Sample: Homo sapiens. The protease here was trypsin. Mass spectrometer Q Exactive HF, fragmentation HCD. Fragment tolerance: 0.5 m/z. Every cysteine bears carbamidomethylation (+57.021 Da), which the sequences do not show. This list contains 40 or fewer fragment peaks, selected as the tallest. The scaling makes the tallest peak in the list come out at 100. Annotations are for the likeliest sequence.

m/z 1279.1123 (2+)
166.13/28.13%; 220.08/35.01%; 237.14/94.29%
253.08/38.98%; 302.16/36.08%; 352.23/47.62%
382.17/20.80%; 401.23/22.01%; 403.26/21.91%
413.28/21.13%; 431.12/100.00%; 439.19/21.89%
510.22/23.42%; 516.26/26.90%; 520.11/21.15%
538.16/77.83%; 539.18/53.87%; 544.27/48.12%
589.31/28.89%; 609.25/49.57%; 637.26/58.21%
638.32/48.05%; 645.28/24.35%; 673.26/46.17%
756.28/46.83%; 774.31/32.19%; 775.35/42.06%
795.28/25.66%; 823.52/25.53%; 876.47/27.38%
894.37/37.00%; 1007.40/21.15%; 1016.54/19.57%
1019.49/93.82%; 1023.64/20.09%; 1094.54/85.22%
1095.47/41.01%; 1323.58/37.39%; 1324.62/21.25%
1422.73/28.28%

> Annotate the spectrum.
- b2, 237.14
- y10, 1094.54
- b5, 538.16
- b6, 637.26
- a6, 609.25
- y6, 638.32
- b3, 352.23
- y7, 775.35
- y10+i, 1095.47
- y12, 1323.58
- b8, 894.37
- y13, 1422.73
- y8 or b8-18, 876.47
- a7, 795.28
- y15-18^2 or b7, 823.52
- a5, 510.22
- y12+i, 1324.62
- b5-18, 520.11
- b9, 1007.40
- y9, 1023.64

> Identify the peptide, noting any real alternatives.
VHDEGVWALQVNDAFTHVYSGGR
Reliability: 0.99

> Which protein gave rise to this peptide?
WD repeat-containing protein 48 (WDR48, Q8TAF3), residues 250 to 272.

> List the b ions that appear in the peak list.
b2, b3, b5, b6, b8 and b9.

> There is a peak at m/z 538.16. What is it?
Assignment for m/z 538.16: b5, i.e. the first 5 residues (VHDEG), charge 1+.

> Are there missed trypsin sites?
No missed sites.